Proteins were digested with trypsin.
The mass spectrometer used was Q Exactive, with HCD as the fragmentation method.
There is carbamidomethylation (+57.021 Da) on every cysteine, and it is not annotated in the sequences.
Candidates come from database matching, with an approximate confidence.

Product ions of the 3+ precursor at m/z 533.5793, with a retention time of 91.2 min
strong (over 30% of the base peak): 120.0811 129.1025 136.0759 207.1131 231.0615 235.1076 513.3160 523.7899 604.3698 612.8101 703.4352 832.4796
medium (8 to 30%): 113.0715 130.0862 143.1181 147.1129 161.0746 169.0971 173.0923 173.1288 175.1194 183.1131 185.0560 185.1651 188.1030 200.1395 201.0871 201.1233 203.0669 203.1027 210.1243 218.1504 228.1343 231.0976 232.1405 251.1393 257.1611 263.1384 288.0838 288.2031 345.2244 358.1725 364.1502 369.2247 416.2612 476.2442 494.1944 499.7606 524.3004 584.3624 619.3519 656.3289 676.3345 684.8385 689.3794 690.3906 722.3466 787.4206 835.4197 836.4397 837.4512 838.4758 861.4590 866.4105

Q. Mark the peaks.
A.
m/z 136.0759: Imm-Y
m/z 175.1194: y(1)
m/z 203.0669: a(2)
m/z 231.0615: b(2)
m/z 232.1405: y(2)
m/z 257.1611: y(5) 2+
m/z 288.0838: b(3)
m/z 345.2244: y(3)
m/z 416.2612: y(4)
m/z 499.7606: y(9) 2+
m/z 513.3160: y(5)
m/z 612.8101: y(11) 2+
m/z 656.3289: y(12) 2+
m/z 684.8385: y(13) 2+
m/z 861.4590: y(8)

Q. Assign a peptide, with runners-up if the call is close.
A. DDGSPEHNYAPAIGR, secure, 99%

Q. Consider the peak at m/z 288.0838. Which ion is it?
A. That's b(3) at m/z 288.0838, in other words the first 3 residues (DDG), charge 1+.

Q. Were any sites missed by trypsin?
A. Count: 0.

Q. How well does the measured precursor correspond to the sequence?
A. Against the calculated m/z of 533.5780, the error is +2.5 ppm.

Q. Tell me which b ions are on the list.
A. b2 and b3.